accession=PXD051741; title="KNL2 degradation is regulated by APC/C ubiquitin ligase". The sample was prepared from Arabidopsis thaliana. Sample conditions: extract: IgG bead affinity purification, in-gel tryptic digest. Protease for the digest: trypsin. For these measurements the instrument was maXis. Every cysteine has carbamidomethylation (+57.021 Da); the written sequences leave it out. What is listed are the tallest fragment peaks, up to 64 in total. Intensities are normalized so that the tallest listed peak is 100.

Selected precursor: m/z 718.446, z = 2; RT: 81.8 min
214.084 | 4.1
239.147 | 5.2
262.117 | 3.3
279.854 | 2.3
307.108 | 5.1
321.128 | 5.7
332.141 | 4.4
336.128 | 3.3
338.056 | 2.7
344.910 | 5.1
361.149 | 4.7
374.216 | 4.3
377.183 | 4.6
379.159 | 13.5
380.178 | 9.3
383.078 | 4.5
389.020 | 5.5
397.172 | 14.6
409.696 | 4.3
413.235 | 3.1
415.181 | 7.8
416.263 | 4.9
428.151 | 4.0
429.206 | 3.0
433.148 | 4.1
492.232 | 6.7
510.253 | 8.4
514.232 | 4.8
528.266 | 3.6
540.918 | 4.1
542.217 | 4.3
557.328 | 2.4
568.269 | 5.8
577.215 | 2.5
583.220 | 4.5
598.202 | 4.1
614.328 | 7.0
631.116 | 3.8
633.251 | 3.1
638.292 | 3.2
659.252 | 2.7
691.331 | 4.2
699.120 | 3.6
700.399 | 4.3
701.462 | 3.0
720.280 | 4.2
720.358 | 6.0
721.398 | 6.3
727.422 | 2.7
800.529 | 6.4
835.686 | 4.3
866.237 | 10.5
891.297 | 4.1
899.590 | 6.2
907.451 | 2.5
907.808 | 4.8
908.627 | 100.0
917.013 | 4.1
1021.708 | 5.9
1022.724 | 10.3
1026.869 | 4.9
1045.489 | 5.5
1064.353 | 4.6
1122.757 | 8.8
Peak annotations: 908.63 is y8, 1021.71 is y9 +I, 1122.76 is y10 +T, 415.18 is b4, 528.27 is b5 +I, 397.17 is b4-H2O, 510.25 is b5-H2O, 413.24 is int(PTTI)
Interpretation: DPTTIPALLLLLR
Certainty: 0.90
Modified residues: none
Calculated mass: 1434.8810 Da
Intensity explained: 36%
Backbone bonds with an ion: 3 of 12
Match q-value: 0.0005
Precursor neutral mass: 1434.877 Da